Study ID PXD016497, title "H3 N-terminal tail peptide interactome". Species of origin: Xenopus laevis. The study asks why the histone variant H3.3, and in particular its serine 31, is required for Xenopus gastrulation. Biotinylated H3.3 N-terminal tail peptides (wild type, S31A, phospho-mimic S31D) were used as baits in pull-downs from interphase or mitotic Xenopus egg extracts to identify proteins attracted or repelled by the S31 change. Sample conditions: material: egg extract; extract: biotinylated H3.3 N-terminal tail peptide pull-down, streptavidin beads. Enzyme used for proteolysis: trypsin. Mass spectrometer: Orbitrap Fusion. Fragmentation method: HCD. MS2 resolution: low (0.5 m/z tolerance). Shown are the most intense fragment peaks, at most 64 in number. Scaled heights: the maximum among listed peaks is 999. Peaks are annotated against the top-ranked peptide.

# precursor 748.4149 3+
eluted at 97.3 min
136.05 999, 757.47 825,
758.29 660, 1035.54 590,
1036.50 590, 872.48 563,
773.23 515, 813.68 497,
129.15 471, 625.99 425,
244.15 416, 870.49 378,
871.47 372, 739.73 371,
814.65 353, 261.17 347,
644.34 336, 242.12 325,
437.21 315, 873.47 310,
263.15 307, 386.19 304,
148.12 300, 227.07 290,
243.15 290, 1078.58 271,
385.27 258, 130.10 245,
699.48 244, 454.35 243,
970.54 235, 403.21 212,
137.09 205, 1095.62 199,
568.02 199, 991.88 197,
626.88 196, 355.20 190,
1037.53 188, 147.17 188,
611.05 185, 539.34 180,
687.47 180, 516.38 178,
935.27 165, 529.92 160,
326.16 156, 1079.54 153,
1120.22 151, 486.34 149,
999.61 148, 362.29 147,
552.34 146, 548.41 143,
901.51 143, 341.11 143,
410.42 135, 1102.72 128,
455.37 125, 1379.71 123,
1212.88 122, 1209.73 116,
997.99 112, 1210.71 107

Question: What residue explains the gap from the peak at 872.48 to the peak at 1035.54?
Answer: Subtraction gives 163.06, which matches the residue mass of tyrosine (Y) (163.06).

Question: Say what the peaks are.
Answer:
147.17  y1 +K
403.21  y3 +QQ
516.38  y4 +L
644.34  y5 +Q
773.23  y6 +E
872.48  y7 +V
1035.54  y8 +Y
242.12  b2 +QL
355.20  b3 +L
454.35  b4 +V
1095.62  b10
548.41  b10(2+)
129.15  y1-18
385.27  y3-18
386.19  y3-17
687.47  y11-18(2+)
1078.58  b10-17
437.21  b4-17 or y7(2+)
539.34  a5 or b10-18(2+)
136.05  Imm-Y
873.47  y7+i
1079.54  b10-17+i

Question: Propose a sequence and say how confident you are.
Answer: QLLVLGEVNELYVEQLQQK
Est. probability: 0.99
Alternatives: none in contention

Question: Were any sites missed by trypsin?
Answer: No missed sites.

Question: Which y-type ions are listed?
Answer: y1, y3, y4, y5, y6, y7 and y8.

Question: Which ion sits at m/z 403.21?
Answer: m/z 403.21 = y3; the last 3 residues (QQK), charge 1+.